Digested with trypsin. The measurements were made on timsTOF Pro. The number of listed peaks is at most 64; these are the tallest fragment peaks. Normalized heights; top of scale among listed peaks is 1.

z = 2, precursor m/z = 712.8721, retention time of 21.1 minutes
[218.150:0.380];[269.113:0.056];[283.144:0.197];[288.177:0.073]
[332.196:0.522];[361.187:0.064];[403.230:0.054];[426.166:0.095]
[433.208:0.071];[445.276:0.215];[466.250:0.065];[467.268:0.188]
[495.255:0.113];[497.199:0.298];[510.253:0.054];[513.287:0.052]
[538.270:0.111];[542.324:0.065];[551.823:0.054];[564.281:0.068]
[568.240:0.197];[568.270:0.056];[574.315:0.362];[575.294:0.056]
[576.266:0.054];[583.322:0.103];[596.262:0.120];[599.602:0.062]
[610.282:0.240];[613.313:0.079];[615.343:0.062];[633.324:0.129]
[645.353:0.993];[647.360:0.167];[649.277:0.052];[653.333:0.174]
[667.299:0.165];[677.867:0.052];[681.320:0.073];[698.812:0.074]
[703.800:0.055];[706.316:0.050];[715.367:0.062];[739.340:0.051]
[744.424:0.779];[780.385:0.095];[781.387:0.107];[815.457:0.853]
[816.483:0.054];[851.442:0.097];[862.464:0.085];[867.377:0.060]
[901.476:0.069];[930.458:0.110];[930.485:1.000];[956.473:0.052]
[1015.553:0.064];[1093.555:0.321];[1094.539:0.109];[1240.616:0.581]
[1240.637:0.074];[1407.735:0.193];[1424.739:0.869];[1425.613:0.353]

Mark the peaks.
- y2 +AK, 218.150
- y4 +NL, 445.276
- y5 +E, 574.315
- y6 +A, 645.353
- y7 +V, 744.424
- y8 +A, 815.457
- y9 +D, 930.485
- y10 +Y, 1093.555
- y11 +F, 1240.616
- b3 +LAF, 332.196
- b4 +Y, 495.255
- b5 +D, 610.282
- b6 +A, 681.320
- b7 +V, 780.385
- b8 +A, 851.442
- y10-H2O²⁺, 538.270
- p, 1424.739
- int. FYD, 426.166
- int. AFYD, 497.199

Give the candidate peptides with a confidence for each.
  LAFYDAVAENLAK	99%

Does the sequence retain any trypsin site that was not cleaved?
Zero.

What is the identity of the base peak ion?
mz=930.485; ion=y9; description=the last 9 residues (DAVAENLAK), charge 1+

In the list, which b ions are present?
b3, b4, b5, b6, b7 and b8.

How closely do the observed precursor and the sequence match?
The theoretical value, m/z 712.8746, yields a relative error of -3.6 ppm.